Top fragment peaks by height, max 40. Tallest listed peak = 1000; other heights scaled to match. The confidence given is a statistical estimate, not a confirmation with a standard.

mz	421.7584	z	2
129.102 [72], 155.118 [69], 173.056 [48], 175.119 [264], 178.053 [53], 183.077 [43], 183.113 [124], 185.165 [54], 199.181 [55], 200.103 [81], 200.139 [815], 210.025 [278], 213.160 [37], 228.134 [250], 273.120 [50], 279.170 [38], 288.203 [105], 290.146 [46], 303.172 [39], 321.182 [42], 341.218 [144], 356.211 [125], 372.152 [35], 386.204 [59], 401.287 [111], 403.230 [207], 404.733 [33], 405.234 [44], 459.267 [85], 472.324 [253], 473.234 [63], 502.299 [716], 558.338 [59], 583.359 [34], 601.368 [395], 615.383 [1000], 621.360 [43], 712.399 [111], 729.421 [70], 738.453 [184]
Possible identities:
#1 NLIVLDR: 98%
Formula: C37H67N11O11 | Mass error: +0.1 ppm | Matched intensity: 57% | Backbone bonds with an ion: 5 of 6 | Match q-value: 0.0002 | Protein match: Pyruvic-ferredoxin oxidoreductase, alpha subunit (porA, A0A916P4A3) | Protein positions: 313-319 | Observed mass: 841.502 Da | Order not shown by the fragments: N1-L2
Assignments: 175.119 y1 +R, 290.146 y2 +D, 403.230 y3 +L, 502.299 y4 +V, 615.383 y5 +I, 228.134 b2 +NL, 341.218 b3 +I, 273.120 y2-NH3, 386.204 y3-NH3, 200.139 a2, 185.165 internal-IV-CO, 213.160 internal-IV

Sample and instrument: This one is from Dehalococcoides mccartyi CBDB1. Sample conditions: strain: CBDB1; material: cells; medium: carbonate-buffered synthetic medium with acetate, hydrogen and 1,2,3-trichlorobenzene. enzyme=trypsin.